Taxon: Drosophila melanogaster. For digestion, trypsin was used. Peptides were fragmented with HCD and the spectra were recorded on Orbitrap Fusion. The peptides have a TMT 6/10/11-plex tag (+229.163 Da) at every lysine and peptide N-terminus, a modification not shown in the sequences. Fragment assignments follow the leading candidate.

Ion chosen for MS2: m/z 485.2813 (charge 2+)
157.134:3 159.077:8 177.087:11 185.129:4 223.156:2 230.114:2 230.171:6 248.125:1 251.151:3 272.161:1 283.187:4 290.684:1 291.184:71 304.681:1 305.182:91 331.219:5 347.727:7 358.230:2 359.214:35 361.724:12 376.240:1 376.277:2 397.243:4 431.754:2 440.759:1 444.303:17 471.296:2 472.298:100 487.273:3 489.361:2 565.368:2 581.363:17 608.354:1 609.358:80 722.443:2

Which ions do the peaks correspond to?
177.087 -> y2 +SA, 248.125 -> y3 +A, 359.214 -> b1 +E, 472.298 -> b2 +I, 609.358 -> b3 +H, 722.443 -> b4 +L, 361.724 -> b4++, 397.243 -> b5++ +A, 440.759 -> b6++ +S, 159.077 -> y2-H2O, 230.114 -> y3-H2O, 431.754 -> b6-H2O++, 331.219 -> a1, 444.303 -> a2, 581.363 -> a3, 157.134 -> LA-CO internal, 185.129 -> LA internal, 223.156 -> IH-CO internal, 251.151 -> IH internal, 272.161 -> LAS internal, 230.171 -> whole tag

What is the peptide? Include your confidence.
EIHLASA (high)

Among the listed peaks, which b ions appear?
b1, b2, b3, b4, b5 and b6.

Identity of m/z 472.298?
m/z 472.298 is b2: the first 2 residues (EI), charge 1+.

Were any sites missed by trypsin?
It has none.

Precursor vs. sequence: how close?
The calculated m/z comes out at 485.2820, for an error of -1.4 ppm.